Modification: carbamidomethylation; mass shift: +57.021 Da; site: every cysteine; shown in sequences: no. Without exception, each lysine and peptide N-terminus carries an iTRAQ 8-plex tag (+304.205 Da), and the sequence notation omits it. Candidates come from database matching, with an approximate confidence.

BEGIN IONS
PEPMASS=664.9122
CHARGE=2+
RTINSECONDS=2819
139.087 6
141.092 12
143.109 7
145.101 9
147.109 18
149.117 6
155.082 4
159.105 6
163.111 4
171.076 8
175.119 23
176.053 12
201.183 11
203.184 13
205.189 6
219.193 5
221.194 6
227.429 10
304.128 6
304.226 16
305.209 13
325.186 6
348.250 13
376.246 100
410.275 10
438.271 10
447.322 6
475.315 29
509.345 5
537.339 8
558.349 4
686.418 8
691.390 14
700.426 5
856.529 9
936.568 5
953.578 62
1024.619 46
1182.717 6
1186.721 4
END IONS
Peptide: APGLGLVLER
Posterior probability: 99%
Modifications: only the fixed ones; Formula: C53[13C]7H105N16[15N]O16; Calculated monoisotopic mass: 1327.8130 Da; Mass error: -2.4 ppm; Cleavages seen: 5 of 9; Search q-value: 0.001; Protein match: Pseudouridylate synthase 1 homolog (PUS1, A0A8C2PEZ8); Protein positions: 334-343; Species: Capra hircus; Observed mass: 1327.810 Da
Ions assigned:
PG internal: 155.08
y1+: 175.12
PGLG internal: 325.19
a1+: 348.25
b1+: 376.25
PGLGL internal: 438.27
PGLGLV internal: 537.34
y6+: 686.42
b5+: 700.43
y8+: 856.53
y9-NH3+: 936.57
y9+: 953.58

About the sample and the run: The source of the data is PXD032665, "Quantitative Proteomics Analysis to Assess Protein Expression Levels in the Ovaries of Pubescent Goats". Species: Capra hircus. Conditions of this sample: strain: Anhui white goat; material: ovary; itraq mix: prepubertal and pubertal ovaries. The protease used was trypsin. The experiment used Q Exactive HF as its mass spectrometer.